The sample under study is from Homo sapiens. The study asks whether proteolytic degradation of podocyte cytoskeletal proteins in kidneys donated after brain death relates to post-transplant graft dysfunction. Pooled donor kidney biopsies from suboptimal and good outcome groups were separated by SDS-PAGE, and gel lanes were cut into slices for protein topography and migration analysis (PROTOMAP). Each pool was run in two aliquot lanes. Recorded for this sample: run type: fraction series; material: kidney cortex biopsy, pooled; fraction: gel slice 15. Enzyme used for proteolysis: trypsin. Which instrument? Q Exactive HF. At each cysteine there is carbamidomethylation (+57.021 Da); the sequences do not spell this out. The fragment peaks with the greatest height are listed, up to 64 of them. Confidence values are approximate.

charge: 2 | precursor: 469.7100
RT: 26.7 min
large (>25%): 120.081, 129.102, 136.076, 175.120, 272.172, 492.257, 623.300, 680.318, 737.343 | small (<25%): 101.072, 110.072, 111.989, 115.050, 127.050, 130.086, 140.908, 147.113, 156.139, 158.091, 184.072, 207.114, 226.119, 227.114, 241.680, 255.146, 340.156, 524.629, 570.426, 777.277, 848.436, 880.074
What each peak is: 175.120: y1, 272.172: y2, 492.257: y4, 623.300: y5, 680.318: y6, 737.343: y7, 115.050: b2, 158.091: y1-17, 255.146: y2-17, 184.072: b3-18, 136.076: immonium Y
Best candidate: GGSGGMGYPR
Certainty: 0.99
Modifications: none; Formula: C38H59N13O13S; Calculated mass: 937.4076 Da; Precursor error: -2.3 ppm; Explained intensity: 50%; Bonds covered: 7 of 9; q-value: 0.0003; Precursor neutral mass: 937.405 Da; Order not fixed by the main ion series: G7-Y8